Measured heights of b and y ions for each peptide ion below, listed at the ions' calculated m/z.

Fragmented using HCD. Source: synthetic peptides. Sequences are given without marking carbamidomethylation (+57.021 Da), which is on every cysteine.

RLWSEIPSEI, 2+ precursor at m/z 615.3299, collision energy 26
132.102 6 y1
261.145 3 y2
348.177 2 y3
393.219 1 b6++
441.745 2 b7++
445.229 50 y4
456.272 2 b3
549.783 1 b9++
558.313 2 y5
672.346 17 b5
785.430 100 b6
969.515 13 b8
1098.558 19 b9

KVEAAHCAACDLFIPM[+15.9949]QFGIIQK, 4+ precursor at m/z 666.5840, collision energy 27
147.113 5 y1
275.171 3 y2
357.213 1 b3
388.255 4 y3
469.729 2 b9++
490.765 2 y8++
499.287 2 b5
539.292 100 y9++
549.745 2 b10++
558.361 7 y5
595.834 6 y10++
607.258 37 b11++
663.800 76 b12++
705.429 6 y6
737.334 91 b13++
793.876 28 b14++
833.488 6 y7
938.451 2 b9
979.950 1 b17++
980.523 3 y8
1077.576 52 y9
1083.021 2 y18++
1138.537 1 b20++
1190.660 1 y10
1213.509 1 b11
1326.593 3 b12

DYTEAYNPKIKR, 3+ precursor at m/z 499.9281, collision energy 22
175.119 2 y1
279.098 14 b2
380.145 4 b3
459.780 7 y7++
495.298 18 y8++
559.819 30 y9++
610.343 100 y10++
641.446 1 y5

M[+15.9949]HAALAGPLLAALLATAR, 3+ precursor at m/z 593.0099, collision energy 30
175.119 11 y1
246.156 9 y2
285.102 3 b2
334.663 6 b7++
347.204 29 y3
356.139 5 b3
383.189 56 b8++
418.241 81 y4
427.176 5 b4
439.731 67 b9++
496.273 100 b10++
531.325 92 y5
531.792 93 b11++
540.260 13 b5
567.310 42 b12++
611.297 16 b6
623.852 8 b13++
644.409 67 y6
668.318 86 b7
715.446 85 y7
786.483 96 y8
878.455 90 b9
899.567 24 y9
991.539 9 b10
1012.651 4 y10
1062.576 5 b11
1133.614 11 b12

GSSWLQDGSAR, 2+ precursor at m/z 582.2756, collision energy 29
145.061 2 b2
175.119 5 y1
232.093 1 b3
246.156 3 y2
333.188 4 y3
373.693 3 y7++
390.210 24 y4
418.172 6 b4
466.733 7 y8++
505.237 37 y5
510.249 2 y9++
531.256 4 b5
633.295 100 y6
746.379 90 y7
932.458 16 y8
1019.490 6 y9

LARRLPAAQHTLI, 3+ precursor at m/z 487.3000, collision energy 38
132.102 4 y1
245.186 7 y2
249.169 6 b4++
389.756 2 b7++
425.275 11 b8++
489.304 100 b9++
557.833 30 b10++
608.357 3 b11++
664.899 1 b12++
977.600 3 b9

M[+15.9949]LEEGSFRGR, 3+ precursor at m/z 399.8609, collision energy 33
175.119 27 y1
232.140 26 y2
261.127 3 b2
268.159 10 y4++
311.675 4 y5++
340.185 67 y6++
404.707 69 y7++
469.228 100 y8++
512.232 3 b9++
525.770 42 y9++
679.363 5 y6
808.406 3 y7

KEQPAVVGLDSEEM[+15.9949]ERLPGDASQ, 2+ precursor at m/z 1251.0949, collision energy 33
147.076 10 y1
234.108 5 y2
258.145 20 b2
386.203 100 b3
554.293 31 b5
574.247 59 y6
653.362 66 b6
687.331 8 y7
752.430 57 b7
809.452 9 b8
843.432 23 y8
922.536 16 b9
972.474 10 y9
1037.563 18 b10
1058.497 9 y20++
1099.026 20 b20++
1119.510 8 y10
1134.544 4 b21++
1248.552 5 y11
1253.637 5 b12
1464.627 9 y13

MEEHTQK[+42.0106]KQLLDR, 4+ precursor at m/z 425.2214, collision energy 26
175.119 12 y1
261.090 3 b2
290.146 11 y2
386.737 2 y6++
391.231 100 y9+++
403.230 23 y3
436.918 13 y10+++
471.790 8 y7++
479.932 19 y11+++
516.314 22 y4
522.946 49 y12+++
535.819 6 y8++
586.343 19 y9++
644.373 20 y5
654.873 13 y10++
772.468 2 y6
926.404 1 b7

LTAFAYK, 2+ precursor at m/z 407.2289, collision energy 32
147.113 37 y1
215.139 25 b2
310.176 100 y2
381.213 61 y3
528.282 52 y4
599.319 93 y5
700.366 95 y6